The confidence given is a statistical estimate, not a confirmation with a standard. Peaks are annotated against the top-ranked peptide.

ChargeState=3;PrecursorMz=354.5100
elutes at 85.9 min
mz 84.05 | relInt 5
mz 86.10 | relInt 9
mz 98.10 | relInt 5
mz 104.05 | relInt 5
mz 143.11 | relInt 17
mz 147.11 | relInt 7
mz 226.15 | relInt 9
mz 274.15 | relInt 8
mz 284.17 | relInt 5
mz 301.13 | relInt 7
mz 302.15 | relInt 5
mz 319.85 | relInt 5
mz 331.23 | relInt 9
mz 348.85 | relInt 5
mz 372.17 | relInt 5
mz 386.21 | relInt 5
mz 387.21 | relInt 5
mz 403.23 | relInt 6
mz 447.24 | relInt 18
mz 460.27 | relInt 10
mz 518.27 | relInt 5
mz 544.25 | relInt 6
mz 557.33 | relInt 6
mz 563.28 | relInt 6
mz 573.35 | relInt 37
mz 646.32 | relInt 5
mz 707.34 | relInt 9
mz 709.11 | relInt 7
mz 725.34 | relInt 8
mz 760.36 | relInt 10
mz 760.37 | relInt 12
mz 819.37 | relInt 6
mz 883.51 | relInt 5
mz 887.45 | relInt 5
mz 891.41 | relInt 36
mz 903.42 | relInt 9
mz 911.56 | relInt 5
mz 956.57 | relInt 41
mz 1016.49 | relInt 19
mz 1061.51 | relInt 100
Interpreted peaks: {"147.11": "y1", "284.17": "y2", "447.24": "y3", "518.27": "y4", "646.32": "y5", "760.37": "y6", "891.41": "y7", "302.15": "b2", "544.25": "b4", "372.17": "y6-NH3++", "274.15": "a2", "1061.51": "precursor", "86.10": "imm L/I", "104.05": "imm M"}
Potential peptides: {"[Carbamidomethyl]-IMNQAYHK": 0.85, "other": 0.15}
PTMs: carbamidomethylation on the N-terminus
Formula: C46H72N14O13S
Calculated mass: 1060.5124 Da
Error: -4.0 ppm
Stretches of unproven order: none

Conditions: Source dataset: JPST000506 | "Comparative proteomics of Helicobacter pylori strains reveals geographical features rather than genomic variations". Proteins were digested with trypsin.